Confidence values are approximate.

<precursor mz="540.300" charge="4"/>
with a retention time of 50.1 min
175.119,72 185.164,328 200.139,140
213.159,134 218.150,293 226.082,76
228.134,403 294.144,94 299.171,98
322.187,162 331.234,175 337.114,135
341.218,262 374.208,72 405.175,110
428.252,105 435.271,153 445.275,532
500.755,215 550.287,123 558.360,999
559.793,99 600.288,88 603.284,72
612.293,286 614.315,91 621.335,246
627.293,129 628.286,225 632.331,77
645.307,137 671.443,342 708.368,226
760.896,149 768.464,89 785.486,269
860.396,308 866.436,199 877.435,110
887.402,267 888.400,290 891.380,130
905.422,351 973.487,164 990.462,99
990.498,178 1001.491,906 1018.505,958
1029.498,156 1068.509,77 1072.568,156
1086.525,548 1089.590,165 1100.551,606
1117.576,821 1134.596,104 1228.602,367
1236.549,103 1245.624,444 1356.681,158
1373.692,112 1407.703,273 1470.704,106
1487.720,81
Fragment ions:
| m/z | ion |
|---|---|
| 218.150 | y2 +AK |
| 331.234 | y3 +L |
| 445.275 | y4 +N |
| 558.360 | y5 +L |
| 671.443 | y6 +L |
| 785.486 | y7 +N |
| 645.307 | b5 |
| 905.422 | b7 +PY |
| 1018.505 | b8 +L |
| 1117.576 | b9 +V |
| 1245.624 | b10 +Q |
| 1373.692 | b11 +Q |
| 1487.720 | b12 +N |
| 200.139 | y2-H2O |
| 428.252 | y4-NH3 |
| 768.464 | y7-NH3 |
| 627.293 | b5-H2O |
| 628.286 | b5-NH3 |
| 888.400 | b7-NH3 |
| 1001.491 | b8-NH3 |
| 500.755 | b8-H2O^2 |
| 1100.551 | b9-NH3 |
| 550.287 | b9-H2O^2 |
| 1228.602 | b10-NH3 |
| 614.315 | b10-H2O^2 |
| 1356.681 | b11-NH3 |
| 1470.704 | b12-NH3 |
| 877.435 | a7 |
| 185.164 | internal-LV-CO |
| 213.159 | internal-LV |
| 228.134 | internal-VQ |
| 299.171 | internal-NLA |
| 341.218 | internal-LVQ |
| 374.208 | internal-PYL |
Call: QIEHHPYLVQQNLLNLAK [99%]
Monoisotopic mass: 2157.1695 Da
Intensity explained: 68%
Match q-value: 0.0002
Observed mass: 2157.171 Da
Termini: one end was not made by the enzyme

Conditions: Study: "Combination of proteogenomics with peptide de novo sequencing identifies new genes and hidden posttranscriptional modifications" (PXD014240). Sample source (organism): Sordaria macrospora. The sample: strain: R19027 (wild type); genotype: wild type; genome: PRJNA391581; material: mycelium; time: 7 days; medium: BMM liquid medium; method: trypsin digestion, pH 8. The peptides come from proteins digested with trypsin.